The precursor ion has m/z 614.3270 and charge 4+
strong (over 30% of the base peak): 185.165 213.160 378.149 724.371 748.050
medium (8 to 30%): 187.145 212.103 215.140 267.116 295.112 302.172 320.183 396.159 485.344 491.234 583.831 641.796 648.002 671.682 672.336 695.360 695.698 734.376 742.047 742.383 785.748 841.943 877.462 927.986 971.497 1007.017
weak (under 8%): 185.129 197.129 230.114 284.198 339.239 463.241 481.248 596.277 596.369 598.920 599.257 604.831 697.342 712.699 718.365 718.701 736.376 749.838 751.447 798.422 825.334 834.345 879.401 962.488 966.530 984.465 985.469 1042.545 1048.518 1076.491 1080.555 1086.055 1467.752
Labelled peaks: 485.344 y4; 751.447 y6 +HE; 966.530 y8 +SQ; 583.831 y10++ +LS; 1467.752 y13 +GED; 734.376 y13++; 798.422 y14++ +K; 841.943 y15++ +S; 877.462 y16++ +A; 927.986 y17++ +T; 971.497 y18++ +S; 648.002 y18+++; 1007.017 y19++ +A; 671.682 y19+++; 1042.545 y20++ +A; 695.360 y20+++; 1086.055 y21++ +S; 724.371 y21+++; 748.050 y22+++ +A; 785.748 y23+++ +L; 213.160 b2 +VL; 284.198 b3 +A; 985.469 b20++; 596.369 y5-H2O; 962.488 y18-H2O++; 736.376 b16-NH3++; 185.165 a2; 185.129 internal-LA; 212.103 internal-ASA-H2O; 230.114 internal-ASA; 339.239 internal-PLK; 695.698 y20+++ 13C
Candidate sequences:
1) VLASAASTASKGEDLSSQHEPLKK - confident
PTMs: none
Formula: C104H176N30O38
Theoretical neutral mass: 2453.2762 Da
Matched intensity: 63%
Protein: Solute carrier organic anion transporter family member 2B1 (Slco2b1, Q8BXB6)
Taxon: Mus musculus
Order not shown by the fragments: G12-D14, L15-S16, S17-Q18, H19-E20, P21-K24

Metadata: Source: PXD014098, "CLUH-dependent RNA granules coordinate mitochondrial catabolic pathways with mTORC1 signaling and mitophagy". Sample source (organism): Mus musculus. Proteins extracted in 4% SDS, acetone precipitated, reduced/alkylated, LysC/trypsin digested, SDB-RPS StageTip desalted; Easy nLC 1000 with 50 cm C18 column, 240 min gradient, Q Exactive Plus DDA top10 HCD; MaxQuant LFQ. Experimental condition: material: primary hepatocytes; genotype: liver-specific Cluh knockout. Protease: trypsin. Method used for fragmentation: HCD.